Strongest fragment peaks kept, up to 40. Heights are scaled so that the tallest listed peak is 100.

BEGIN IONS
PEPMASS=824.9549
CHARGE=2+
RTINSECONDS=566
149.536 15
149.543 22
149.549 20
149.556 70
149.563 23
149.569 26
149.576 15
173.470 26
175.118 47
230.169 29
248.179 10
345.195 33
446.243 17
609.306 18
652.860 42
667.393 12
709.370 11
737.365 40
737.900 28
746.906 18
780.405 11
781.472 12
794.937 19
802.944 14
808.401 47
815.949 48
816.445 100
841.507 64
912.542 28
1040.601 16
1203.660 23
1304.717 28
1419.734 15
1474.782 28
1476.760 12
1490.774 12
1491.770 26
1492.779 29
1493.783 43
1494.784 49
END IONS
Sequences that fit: {"[TMT6plex]-DTYQAPPK[TMT6plex]DR": 0.99}
Modified residues: a TMT 6/10/11-plex tag on the N-terminus and a TMT 6/10/11-plex tag on K8
Backbone bonds with an ion: 6 of 9
Neutral mass: 1647.895 Da
What each peak is:
175.118,y(1)
230.169,cleaved tag
345.195,b(1)
446.243,b(2)
609.306,b(3)
652.860,y(9)^2
667.393,internal PPK[TMT6plex]D
709.370,a(4)
737.365,b(4)
737.900,b(9)^2
780.405,a(5)
808.401,b(5)
815.949,parent-18^2
816.445,parent-17^2
841.507,y(5)
912.542,y(6)
1040.601,y(7)
1203.660,y(8)
1304.717,y(9)
1474.782,b(9)

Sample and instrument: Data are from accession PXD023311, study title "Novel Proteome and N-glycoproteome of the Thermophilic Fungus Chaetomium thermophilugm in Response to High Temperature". This one is from Thermochaetoides thermophila. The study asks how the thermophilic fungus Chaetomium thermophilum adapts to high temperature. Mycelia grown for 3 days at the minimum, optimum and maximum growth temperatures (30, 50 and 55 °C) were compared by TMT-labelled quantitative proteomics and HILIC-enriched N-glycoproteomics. Experimental condition: strain: CGMCC 3.17990; material: mycelium; medium: CCM medium; time: 3 days growth; temperature: 30, 50 and 55 °C mixed in one TMT set; fraction: 14. For digestion, trypsin was used. The peptide ions were fragmented by HCD; the mass spectrometer was Q Exactive Plus.